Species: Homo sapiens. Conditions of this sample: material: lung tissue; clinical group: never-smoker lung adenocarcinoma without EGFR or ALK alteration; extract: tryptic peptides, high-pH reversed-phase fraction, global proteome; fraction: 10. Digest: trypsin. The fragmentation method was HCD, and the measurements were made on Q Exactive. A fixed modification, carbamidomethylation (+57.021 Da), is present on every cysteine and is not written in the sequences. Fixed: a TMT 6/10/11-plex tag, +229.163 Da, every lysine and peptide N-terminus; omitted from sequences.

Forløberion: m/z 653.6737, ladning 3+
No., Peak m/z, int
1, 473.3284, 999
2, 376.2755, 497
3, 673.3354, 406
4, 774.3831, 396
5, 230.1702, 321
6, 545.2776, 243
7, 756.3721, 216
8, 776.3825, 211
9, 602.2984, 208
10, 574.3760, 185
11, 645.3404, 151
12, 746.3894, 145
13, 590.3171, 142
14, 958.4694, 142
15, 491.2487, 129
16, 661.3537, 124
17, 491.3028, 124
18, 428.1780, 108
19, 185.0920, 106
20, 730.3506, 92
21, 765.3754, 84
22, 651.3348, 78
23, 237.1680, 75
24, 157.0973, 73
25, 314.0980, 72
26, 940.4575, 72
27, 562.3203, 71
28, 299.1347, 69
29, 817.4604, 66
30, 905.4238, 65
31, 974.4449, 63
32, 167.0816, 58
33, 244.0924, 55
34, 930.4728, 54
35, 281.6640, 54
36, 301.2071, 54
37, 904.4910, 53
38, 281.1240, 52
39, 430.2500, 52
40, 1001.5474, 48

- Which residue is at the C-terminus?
  The residue is lysine (K).

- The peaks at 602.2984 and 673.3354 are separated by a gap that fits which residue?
  Difference 71.0370, in line with alanine (A) (residue mass 71.0371).

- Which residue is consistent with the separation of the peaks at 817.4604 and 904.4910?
  For a gap of 87.0306, the match is serine (S), with residue mass 87.0320.

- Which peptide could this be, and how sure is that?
  AEDGATPSPSNETPK
Reliability: confident
Competing matches: none close

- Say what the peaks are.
  473.3284 is y_2 | 376.2755 is y_1 | 673.3354 is b_5 | 774.3831 is b_6 | 230.1702 is whole tag | 545.2776 is b_3 | 756.3721 is b_6-H2O | 602.2984 is b_4 | 574.3760 is y_3 | 645.3404 is a_5 | 746.3894 is a_6 | 958.4694 is b_8 | 428.1780 is internal PSNE | 185.0920 is internal PS | 237.1680 is y_2 2+ | 157.0973 is internal PS-CO | 940.4575 is b_8-H2O | 299.1347 is internal PSN | 817.4604 is y_5 | 167.0816 is internal PS-H2O | 244.0924 is internal NE | 930.4728 is a_8 | 301.2071 is b_1 | 904.4910 is y_6 | 281.1240 is internal PSN-H2O | 430.2500 is b_2 | 1001.5474 is y_7
Likely interfering peptide: TCVADESAENCDK, 3+, precursor 652.97. Ions: 491.2487 is b_2 | 491.3028 is y_2 | 590.3171 is b_3 | 651.3348 is y_3 | 661.3537 is b_4 | 765.3754 is y_4 | 776.3825 is b_5 | 905.4238 is b_6